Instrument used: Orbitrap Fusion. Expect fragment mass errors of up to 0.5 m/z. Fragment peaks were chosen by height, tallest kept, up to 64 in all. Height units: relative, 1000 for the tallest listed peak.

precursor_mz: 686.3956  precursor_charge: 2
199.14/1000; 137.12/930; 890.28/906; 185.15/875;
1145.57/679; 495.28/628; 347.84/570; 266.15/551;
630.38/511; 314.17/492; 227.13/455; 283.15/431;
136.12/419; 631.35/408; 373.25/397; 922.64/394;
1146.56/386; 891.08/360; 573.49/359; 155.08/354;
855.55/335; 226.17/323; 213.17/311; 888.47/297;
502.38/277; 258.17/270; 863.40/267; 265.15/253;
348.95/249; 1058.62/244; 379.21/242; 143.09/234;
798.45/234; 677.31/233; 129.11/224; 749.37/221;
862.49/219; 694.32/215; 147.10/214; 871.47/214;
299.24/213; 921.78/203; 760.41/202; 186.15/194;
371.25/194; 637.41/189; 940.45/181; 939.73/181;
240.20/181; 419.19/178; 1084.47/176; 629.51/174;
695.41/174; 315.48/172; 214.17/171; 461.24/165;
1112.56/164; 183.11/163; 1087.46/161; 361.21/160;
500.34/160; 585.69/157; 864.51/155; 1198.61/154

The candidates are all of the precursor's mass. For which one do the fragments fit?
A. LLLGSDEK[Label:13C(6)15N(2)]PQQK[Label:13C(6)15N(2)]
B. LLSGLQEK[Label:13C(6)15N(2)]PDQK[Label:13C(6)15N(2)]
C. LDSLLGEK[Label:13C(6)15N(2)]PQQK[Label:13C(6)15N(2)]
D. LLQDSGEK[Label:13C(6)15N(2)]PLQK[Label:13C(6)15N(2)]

The answer is B.

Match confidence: near certain, 99%
Ions assigned: y_1-18 137.12 | y_1 155.08 | a_2 199.14 | b_2 227.13 | y_2-18 265.15 | y_2-17 266.15 | y_2 283.15 | b_3 314.17 | b_4 371.25 | y_4 495.28 | y_10(2+) 573.49 | y_5 631.35 | precursor-18(2+) 677.31 | y_6 760.41 | y_7 888.47 | y_9 1058.62 | y_10 1145.57 | y_10 13C 1146.56